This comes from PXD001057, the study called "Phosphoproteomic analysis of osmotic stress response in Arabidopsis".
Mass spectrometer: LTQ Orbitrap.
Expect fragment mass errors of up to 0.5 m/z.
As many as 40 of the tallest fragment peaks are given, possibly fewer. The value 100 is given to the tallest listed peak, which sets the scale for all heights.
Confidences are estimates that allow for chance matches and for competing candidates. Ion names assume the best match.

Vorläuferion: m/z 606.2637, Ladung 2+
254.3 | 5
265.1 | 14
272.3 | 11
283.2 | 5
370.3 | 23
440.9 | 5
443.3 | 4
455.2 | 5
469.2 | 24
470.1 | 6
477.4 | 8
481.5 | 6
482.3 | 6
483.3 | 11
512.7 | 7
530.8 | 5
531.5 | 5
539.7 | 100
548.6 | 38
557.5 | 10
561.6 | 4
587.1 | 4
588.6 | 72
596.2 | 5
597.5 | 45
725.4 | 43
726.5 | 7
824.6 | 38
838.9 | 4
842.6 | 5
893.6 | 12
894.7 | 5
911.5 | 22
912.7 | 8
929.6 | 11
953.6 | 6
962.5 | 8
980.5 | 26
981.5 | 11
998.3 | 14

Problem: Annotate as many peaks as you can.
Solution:
265.1,y2-H2O
272.3,y3-H3PO4
283.2,y2
370.3,y3
469.2,b4-H2O
470.1,b4-H2O+i
477.4,y8^2
483.3,y4
557.5,precursor-H3PO4^2
597.5,precursor-H2O^2
725.4,y6
726.5,y6+i
824.6,b7-H2O
842.6,b7
911.5,b8-H2O
929.6,b8
953.6,y8

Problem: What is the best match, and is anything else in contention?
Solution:
* EEDLKNLSS(ph)P (near certain)

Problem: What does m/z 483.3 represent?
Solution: Ion y4 is the peak at m/z 483.3: the last 4 residues (LSSP), charge 1+.

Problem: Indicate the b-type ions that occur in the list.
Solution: b7 and b8.

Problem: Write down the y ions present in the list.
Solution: y2, y3, y4, y6 and y8.